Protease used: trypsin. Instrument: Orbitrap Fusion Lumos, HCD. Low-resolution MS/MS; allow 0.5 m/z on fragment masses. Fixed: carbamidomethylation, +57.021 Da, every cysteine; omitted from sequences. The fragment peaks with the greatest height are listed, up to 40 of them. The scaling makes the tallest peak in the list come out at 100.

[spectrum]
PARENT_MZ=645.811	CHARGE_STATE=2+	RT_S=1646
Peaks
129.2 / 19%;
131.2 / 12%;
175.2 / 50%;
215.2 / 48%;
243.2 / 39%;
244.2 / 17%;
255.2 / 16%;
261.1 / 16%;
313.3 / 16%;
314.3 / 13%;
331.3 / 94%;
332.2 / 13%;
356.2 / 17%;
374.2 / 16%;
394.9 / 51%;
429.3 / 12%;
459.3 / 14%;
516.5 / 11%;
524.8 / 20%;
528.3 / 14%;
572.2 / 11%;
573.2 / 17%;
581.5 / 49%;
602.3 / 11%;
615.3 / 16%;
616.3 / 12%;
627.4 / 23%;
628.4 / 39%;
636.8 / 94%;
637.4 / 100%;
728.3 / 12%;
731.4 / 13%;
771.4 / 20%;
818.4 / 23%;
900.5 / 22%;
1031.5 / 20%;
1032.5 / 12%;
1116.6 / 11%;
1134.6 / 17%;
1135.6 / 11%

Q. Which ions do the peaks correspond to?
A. 175.2 y1 +R; 331.3 y2 +R; 394.9 y6(2+); 459.3 y7(2+) +E; 524.8 y8(2+) +M; 581.5 y9(2+) +L; 243.2 b2 +EL; 374.2 b3 +M; 1116.6 b9; 313.3 y2-H2O; 429.3 y3-NH3; 528.3 y4-NH3; 771.4 y6-NH3; 900.5 y7-NH3; 1031.5 y8-NH3; 356.2 b3-H2O; 728.3 b6-H2O; 215.2 a2; 636.8 parent-H2O(2+); 1032.5 y8-NH3 iso1

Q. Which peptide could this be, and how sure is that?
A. ELMENEVDRR - 0.99

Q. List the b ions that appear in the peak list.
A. b2, b3 and b9.